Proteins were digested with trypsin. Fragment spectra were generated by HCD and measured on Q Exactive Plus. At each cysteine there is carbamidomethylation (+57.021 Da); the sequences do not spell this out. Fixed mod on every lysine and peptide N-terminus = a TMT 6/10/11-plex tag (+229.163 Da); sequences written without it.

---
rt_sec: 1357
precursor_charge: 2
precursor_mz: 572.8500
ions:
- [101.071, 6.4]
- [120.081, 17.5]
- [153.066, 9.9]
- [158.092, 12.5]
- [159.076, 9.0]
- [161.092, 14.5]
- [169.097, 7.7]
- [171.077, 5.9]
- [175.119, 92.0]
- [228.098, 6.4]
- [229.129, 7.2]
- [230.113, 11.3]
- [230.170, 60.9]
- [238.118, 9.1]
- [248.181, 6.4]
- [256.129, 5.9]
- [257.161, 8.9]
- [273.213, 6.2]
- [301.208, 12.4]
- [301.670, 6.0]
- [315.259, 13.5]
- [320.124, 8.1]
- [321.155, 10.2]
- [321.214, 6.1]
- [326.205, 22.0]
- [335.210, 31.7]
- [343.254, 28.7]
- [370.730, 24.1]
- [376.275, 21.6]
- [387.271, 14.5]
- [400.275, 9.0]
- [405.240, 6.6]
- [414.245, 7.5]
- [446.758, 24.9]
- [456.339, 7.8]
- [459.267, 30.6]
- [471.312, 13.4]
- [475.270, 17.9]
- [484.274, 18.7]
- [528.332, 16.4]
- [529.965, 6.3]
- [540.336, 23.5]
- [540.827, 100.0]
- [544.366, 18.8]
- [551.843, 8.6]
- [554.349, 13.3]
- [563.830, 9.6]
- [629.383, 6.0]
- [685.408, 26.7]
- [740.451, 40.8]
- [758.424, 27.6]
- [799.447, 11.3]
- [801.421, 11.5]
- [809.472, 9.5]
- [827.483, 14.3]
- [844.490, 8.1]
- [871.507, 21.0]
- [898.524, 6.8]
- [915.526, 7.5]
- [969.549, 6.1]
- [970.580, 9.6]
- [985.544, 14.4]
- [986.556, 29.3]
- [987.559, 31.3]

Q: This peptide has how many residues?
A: It contains 8 residues.

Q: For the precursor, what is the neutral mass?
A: Result 1143.685 Da; calc: (m/z − 1.00728) × 2.

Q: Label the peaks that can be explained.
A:
  175.119 y1 +R
  387.271 y3 +LV
  844.490 y7
  301.208 b1 +A
  400.275 b2 +V
  528.332 b3 +Q
  629.383 b4 +T
  758.424 b5 +E
  871.507 b6 +L
  970.580 b7 +V
  158.092 y1-NH3
  257.161 y2-NH3
  273.213 a1
  101.071 Imm-Q
  230.170 tag ion

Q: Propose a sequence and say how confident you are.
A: AVQTELVR [99%]

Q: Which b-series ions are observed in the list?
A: b1, b2, b3, b4, b5, b6 and b7.

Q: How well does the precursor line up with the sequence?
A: The calculated value is m/z 572.8480, and the resulting error is +3.5 ppm.

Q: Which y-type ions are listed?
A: y1, y3 and y7.

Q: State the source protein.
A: Peptidoglycan-binding protein (E8L03_08185, A0ABX6NGM5), residues 92 to 99; it is shared, with other genes numbering 1.